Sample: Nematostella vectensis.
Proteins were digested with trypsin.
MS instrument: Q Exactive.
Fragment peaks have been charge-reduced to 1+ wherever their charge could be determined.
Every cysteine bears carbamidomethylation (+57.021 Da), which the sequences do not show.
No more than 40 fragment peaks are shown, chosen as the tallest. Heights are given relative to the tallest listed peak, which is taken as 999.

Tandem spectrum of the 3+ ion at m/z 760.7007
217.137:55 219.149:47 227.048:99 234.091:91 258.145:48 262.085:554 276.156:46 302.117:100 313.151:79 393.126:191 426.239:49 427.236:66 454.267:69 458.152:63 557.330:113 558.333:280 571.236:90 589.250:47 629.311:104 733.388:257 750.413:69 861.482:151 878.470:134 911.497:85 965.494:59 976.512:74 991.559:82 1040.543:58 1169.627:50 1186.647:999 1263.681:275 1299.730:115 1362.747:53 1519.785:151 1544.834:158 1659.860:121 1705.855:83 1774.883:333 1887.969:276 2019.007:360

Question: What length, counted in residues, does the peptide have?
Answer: 20 residues.

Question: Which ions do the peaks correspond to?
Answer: a2 234.091 | y2-H2O 258.145 | b2 262.085 | y2 276.156 | b3 393.126 | internal PLDK 454.267 | y6 733.388 | y7 861.482 | y8 976.512 | y10-NH3 1169.627 | y10 1186.647 | y11 1299.730 | y14 1544.834 | y15 1659.860 | y16 1774.883 | y17 1887.969 | y18 2019.007

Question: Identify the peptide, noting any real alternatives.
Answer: TCMIDDSGTLPLDKPFNVEK, probability 99%

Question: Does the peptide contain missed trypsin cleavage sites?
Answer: No, none.